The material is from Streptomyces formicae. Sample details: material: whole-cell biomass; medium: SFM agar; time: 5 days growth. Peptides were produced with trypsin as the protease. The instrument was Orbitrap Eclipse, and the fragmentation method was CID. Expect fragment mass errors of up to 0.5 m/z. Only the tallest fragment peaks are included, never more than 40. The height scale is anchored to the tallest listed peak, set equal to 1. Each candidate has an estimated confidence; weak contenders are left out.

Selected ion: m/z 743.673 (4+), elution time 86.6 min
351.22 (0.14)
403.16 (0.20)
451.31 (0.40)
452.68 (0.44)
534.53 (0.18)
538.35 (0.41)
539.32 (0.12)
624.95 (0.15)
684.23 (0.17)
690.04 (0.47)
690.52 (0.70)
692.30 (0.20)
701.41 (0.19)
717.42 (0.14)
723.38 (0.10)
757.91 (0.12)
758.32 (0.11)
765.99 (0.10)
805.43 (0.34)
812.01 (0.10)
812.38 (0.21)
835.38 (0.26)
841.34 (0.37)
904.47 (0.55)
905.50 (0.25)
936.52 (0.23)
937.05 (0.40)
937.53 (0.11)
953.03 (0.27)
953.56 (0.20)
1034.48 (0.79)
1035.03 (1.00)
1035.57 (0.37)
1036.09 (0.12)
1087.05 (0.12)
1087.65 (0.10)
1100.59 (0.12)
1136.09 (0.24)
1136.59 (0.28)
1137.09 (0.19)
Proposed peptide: [+304.2071]-NGTDIVPVPGATVHLEPLGVYSK[+304.2071] 0.90
Modified residues: a TMTpro tag on the N-terminus and a TMTpro tag on K23 | Chemical formula: C123[13C]14H221N29[15N]4O39 | Share of listed intensity explained: 50% | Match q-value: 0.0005 | Protein: Lipoprotein (KY5_1344c, A0A291Q426) | Organism: Streptomyces formicae | Observed mass: 2970.663 Da | Order taken from the database: N1-D4, P7-V8, P9-E16, P17-G19
Fragment annotation: 351.22 (y3^2), 451.31 (y1), 534.53 (y7^2), 538.35 (y2), 539.32 (y2+i), 624.95 (y15^3), 690.04 (y17^3), 692.30 (b4), 701.41 (y3), 723.38 (y18^3), 805.43 (b5), 904.47 (b6), 905.50 (b6+i), 936.52 (y15^2), 953.03 (b16^2), 1035.03 (y17^2), 1087.05 (b19^2), 1100.59 (b8), 1136.59 (b20^2)